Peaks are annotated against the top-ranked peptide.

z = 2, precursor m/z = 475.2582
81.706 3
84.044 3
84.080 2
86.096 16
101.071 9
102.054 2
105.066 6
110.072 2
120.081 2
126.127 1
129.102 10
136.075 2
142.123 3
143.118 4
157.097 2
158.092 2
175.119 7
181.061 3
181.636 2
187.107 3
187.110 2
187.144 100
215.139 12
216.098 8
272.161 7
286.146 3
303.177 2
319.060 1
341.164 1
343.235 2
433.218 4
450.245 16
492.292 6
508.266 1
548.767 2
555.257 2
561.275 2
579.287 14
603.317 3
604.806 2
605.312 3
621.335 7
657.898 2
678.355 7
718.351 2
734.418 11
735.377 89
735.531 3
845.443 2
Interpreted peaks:
  175.119 y1
  303.177 y3
  450.245 y4
  579.287 y5
  678.355 y6
  735.377 y7
  215.139 b2
  272.161 b3
  158.092 y1-NH3
  433.218 y4-NH3
  561.275 y5-H2O
  718.351 y7-NH3
  187.144 a2
  129.102 internal GV-CO
  157.097 internal GV
  84.044 immonium E-H2O
  86.096 immonium L/I
  102.054 immonium E
  120.081 immonium F
Likeliest peptide: TIGVEFGAR (prob. 99%)
Mods: none; Monoisotopic mass: 948.5029 Da; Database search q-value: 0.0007; Measured neutral mass: 948.502 Da; Stretches of unproven order: T1-I2, G7-A8

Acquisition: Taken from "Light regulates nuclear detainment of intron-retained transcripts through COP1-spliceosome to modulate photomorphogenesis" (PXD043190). The sample is from Arabidopsis thaliana. Sample conditions: genotype: DCS2 overexpression (YFP tag); treatment: immunoprecipitation bait DCS2 (YFP tag). The digestion used trypsin. Instrument = Orbitrap Fusion; fragmentation = HCD.